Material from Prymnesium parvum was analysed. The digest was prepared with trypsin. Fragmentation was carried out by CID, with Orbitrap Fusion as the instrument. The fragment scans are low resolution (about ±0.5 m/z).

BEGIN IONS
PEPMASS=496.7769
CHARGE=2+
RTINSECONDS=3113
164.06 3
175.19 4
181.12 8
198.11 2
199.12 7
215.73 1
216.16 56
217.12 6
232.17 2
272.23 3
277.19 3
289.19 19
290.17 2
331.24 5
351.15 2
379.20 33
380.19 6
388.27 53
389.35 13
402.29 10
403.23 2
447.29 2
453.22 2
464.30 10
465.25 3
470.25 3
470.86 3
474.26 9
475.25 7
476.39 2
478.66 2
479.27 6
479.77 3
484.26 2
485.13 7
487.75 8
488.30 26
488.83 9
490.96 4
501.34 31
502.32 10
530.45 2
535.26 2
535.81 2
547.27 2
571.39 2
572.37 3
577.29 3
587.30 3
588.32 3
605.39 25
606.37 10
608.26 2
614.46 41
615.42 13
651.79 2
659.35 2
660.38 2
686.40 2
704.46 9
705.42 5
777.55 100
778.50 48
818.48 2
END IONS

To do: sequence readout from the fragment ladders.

The precursor appears at m/z 496.7769 with charge 2+; its neutral mass is 991.539 Da.

y series, C-terminal end first, starting from the mass of water plus a proton (19.018):
y1 175.19: +156.17 = R
y2 289.19: +114.00 = N
y3 388.27: +99.08 = V
y4 501.34: +113.07 = L/I
y5 614.46: +113.12 = L/I
y6 777.55: +163.09 = Y
Delta mass, final y ion to intact peptide (MH+): 215.00 = possibly K/Q + S, or N + T

We read the b series from the N-terminus, starting from a proton (1.007):
b2 216.16: +215.15 = possibly K/Q + S, or N + T
b3 379.20: +163.04 = Y
b5 605.39: +226.19 = possibly E + P, or L/I + L/I
b6 704.46: +99.07 = V
b7 818.48: +114.02 = N
Mass difference, last b ion to MH+ minus H2O: 156.06 = R

That gives <215.15>YLLVNR; these steps do not settle the rest. L is written for L/I.

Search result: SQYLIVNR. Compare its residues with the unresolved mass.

Gap 215.15 -> SQ (215.091)
Calculated mass 991.545 Da; observed 991.539 Da.

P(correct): 99%
Ion assignments: 175.19: y1, 198.11: b2-H2O, 199.12: b2-NH3, 216.16: b2, 272.23: y2-NH3, 289.19: y2, 379.20: b3, 380.19: b3 iso1, 388.27: y3, 389.35: y3 iso1, 464.30: a4, 474.26: b4-H2O, 501.34: y4, 502.32: y4 iso1, 587.30: b5-H2O, 605.39: b5, 606.37: b5 iso1, 614.46: y5, 615.42: y5 iso1, 704.46: b6, 705.42: b6 iso1, 777.55: y6, 778.50: y6 iso1, 818.48: b7